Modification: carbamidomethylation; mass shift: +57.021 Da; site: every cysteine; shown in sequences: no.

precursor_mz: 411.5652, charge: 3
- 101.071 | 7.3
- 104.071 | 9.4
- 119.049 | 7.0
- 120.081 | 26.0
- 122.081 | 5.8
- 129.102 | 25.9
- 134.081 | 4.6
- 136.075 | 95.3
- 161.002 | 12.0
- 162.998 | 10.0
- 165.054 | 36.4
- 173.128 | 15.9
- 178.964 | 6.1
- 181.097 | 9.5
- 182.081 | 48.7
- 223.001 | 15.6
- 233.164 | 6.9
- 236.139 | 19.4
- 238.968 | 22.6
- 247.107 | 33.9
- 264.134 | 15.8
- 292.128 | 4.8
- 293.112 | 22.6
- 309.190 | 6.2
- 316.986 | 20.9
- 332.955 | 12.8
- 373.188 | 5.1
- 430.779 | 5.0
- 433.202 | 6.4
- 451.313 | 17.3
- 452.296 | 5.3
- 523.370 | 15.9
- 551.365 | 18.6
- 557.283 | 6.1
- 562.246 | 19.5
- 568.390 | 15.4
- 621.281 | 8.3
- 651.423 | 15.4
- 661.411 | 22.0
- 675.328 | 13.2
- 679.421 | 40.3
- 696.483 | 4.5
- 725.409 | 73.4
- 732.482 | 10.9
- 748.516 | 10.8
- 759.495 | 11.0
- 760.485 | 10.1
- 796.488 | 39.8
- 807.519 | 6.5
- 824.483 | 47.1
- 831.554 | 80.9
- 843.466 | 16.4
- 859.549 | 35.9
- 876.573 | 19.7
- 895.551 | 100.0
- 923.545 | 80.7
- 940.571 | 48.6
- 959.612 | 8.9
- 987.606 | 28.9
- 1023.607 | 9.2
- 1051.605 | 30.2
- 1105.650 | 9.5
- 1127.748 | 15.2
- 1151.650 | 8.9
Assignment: M[+15.9949]PKPVRVVQY
Reliability: very high, 98%
Modified residues: oxidation on M1
Molecular formula: C56H93N15O14S
Theoretical neutral mass: 1231.6747 Da
Precursor error: -0.8 ppm
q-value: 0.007
Stretches of unproven order: M1-K3, P4-R6
Peak annotations:
- 101.071 | 7.3 (imm(Q))
- 104.071 | 9.4 (?)
- 119.049 | 7.0 (?)
- 120.081 | 26.0 (?)
- 122.081 | 5.8 (?)
- 129.102 | 25.9 (?)
- 134.081 | 4.6 (?)
- 136.075 | 95.3 (imm(Y))
- 161.002 | 12.0 (?)
- 162.998 | 10.0 (?)
- 165.054 | 36.4 (?)
- 173.128 | 15.9 (?)
- 178.964 | 6.1 (?)
- 181.097 | 9.5 (b2-CH4SO)
- 182.081 | 48.7 (y1)
- 223.001 | 15.6 (?)
- 233.164 | 6.9 (?)
- 236.139 | 19.4 (?)
- 238.968 | 22.6 (?)
- 247.107 | 33.9 (?)
- 264.134 | 15.8 (?)
- 292.128 | 4.8 (y2-H2O)
- 293.112 | 22.6 (y2-NH3)
- 309.190 | 6.2 (b3-CH4SO)
- 316.986 | 20.9 (?)
- 332.955 | 12.8 (?)
- 373.188 | 5.1 (b3)
- 430.779 | 5.0 (?)
- 433.202 | 6.4 (?)
- 451.313 | 17.3 (?)
- 452.296 | 5.3 (int PVRV)
- 523.370 | 15.9 (?)
- 551.365 | 18.6 (int PVRVV)
- 557.283 | 6.1 (?)
- 562.246 | 19.5 (?)
- 568.390 | 15.4 (?)
- 621.281 | 8.3 (?)
- 651.423 | 15.4 (?)
- 661.411 | 22.0 (b6-CH4SO)
- 675.328 | 13.2 (?)
- 679.421 | 40.3 (int PVRVVQ)
- 696.483 | 4.5 (?)
- 725.409 | 73.4 (b6)
- 732.482 | 10.9 (?)
- 748.516 | 10.8 (?)
- 759.495 | 11.0 (?)
- 760.485 | 10.1 (b7-CH4SO)
- 796.488 | 39.8 (a7)
- 807.519 | 6.5 (?)
- 824.483 | 47.1 (b7)
- 831.554 | 80.9 (?)
- 843.466 | 16.4 (y7-NH3)
- 859.549 | 35.9 (b8-CH4SO)
- 876.573 | 19.7 (?)
- 895.551 | 100.0 (a8)
- 923.545 | 80.7 (b8)
- 940.571 | 48.6 (?)
- 959.612 | 8.9 (?)
- 987.606 | 28.9 (b9-CH4SO)
- 1023.607 | 9.2 (a9)
- 1051.605 | 30.2 (b9)
- 1105.650 | 9.5 (?)
- 1127.748 | 15.2 (?)
- 1151.650 | 8.9 (?)

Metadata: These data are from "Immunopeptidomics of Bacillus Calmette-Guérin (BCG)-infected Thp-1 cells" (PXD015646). Sample conditions: organism: Homo sapiens infected with Mycobacterium bovis BCG; strain: THP-1; material: macrophage-like cells (PMA-differentiated); treatment: infection with BCG-GFP; extract: HLA class I-bound peptides (W6/32 immunoprecipitation); fraction: pooled odd HPLC fractions. The peptides under study were measured in the absence of a protease digestion step. Analysis was carried out on Orbitrap Fusion Lumos.